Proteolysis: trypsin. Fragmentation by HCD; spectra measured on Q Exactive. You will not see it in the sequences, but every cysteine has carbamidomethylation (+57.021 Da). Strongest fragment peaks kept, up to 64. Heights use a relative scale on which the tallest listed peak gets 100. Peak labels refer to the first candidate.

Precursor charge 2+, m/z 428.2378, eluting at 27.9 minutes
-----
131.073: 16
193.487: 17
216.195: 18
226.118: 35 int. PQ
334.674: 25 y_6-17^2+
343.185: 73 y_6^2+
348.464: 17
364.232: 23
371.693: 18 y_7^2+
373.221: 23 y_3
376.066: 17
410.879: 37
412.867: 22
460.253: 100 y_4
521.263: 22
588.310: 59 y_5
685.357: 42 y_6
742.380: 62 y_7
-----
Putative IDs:
- LGPQSPTR (prob. 0.99)
Modified residues: none; Molecular formula: C36H62N12O12; Calculated mass: 854.4610 Da; Precursor mass error: +0.0 ppm; Matched intensity: 70%; Bonds covered: 5 of 7; Precursor neutral mass: 854.461 Da; Residues the ladder does not order: P6-R8